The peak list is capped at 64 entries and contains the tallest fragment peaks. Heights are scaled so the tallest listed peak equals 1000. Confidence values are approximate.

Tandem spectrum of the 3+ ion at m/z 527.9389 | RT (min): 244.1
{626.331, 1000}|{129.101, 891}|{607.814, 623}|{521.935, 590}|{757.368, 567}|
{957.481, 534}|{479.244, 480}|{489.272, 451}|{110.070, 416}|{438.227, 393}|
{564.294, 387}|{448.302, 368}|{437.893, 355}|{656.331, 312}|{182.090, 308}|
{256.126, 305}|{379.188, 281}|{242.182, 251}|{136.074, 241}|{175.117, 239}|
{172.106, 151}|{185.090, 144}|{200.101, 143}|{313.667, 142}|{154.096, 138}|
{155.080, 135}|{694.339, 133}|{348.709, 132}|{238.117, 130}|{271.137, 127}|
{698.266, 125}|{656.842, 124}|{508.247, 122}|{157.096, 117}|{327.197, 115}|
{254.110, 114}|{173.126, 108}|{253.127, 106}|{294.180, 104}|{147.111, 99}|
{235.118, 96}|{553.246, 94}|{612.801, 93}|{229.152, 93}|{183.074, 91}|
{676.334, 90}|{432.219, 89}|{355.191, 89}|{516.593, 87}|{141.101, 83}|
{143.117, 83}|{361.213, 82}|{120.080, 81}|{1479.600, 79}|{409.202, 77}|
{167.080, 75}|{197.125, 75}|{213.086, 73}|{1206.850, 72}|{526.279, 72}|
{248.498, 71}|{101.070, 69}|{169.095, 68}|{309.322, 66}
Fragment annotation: y1 at 175.117 | y3 at 361.213 | y4 at 489.272 | y5 at 626.331 | y5^2 at 313.667 | y6 at 757.368 | y6^2 at 379.188 | y8 at 957.481 | y8^2 at 479.244 | y10^2 at 564.294 | y11^2 at 607.814 | y12^2 at 656.331 | y12^3 at 437.893 | b2 at 200.101 | b3 at 271.137 | b2-H2O at 182.090 | b2-NH3 at 183.074 | b3-H2O at 253.127 | b3-NH3 at 254.110 | b6-H2O at 508.247 | b8-H2O at 694.339 | a1 at 101.070 | a2 at 172.106 | precursor-H2O^3 at 521.935 | internal AP-CO at 141.101 | internal PS-CO at 157.096 | internal PS-H2O at 167.080 | internal AP at 169.095 | internal PS at 185.090 | internal APS-H2O at 238.117 | internal APS at 256.126 | internal PSAV at 355.191 | imm(H) at 110.070 | y12^3+i at 438.227
Hits:
  QAAPSAVSIMHQVSR [0.99]
Error: -9.1 ppm | Cleavages seen: 10 of 14 | Species: Homo sapiens | Order taken from the database: Q1-A2, A6-V7, S8-I9, V13-S14

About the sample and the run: Taxonomy: Homo sapiens. Fragmentation type: HCD.